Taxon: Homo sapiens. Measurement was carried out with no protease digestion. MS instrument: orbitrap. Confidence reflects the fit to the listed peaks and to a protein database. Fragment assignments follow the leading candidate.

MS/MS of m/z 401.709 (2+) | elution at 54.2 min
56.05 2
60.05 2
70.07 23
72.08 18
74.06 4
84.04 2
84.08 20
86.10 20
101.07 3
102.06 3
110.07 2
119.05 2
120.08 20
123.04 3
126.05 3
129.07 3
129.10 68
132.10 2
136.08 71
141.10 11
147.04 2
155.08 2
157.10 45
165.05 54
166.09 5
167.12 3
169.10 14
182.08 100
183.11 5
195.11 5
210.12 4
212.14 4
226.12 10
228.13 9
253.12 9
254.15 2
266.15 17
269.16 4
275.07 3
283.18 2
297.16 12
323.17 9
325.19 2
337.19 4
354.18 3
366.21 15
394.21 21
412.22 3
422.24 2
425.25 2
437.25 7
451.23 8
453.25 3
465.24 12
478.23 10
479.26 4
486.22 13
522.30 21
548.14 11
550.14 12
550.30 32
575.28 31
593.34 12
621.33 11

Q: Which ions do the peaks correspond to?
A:
* 70.07 = imm(P)
* 72.08 = imm(V)
* 101.07 = int(AG-CO)
* 129.07 = int(AG)
* 129.10 = a2
* 136.08 = imm(Y)
* 141.10 = int(AP-CO)
* 157.10 = b2
* 167.12 = int(PP-CO)
* 169.10 = int(AP)
* 182.08 = y1
* 195.11 = int(PP)
* 210.12 = b3-H2O
* 226.12 = int(PAG)
* 228.13 = b3
* 253.12 = y2
* 266.15 = int(APP)
* 297.16 = int(PAGA)
* 323.17 = int(PPAG)
* 325.19 = b4
* 337.19 = int(APPA)
* 394.21 = int(PPAGA)
* 422.24 = b5
* 478.23 = y5
* 522.30 = a7
* 550.30 = b7
* 575.28 = y6
* 593.34 = a8
* 621.33 = b8

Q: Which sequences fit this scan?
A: GVAPPAGAY (0.99)

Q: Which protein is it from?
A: Schlafen family member 5 (SLFN5, Q08AF3), residues 862 to 870.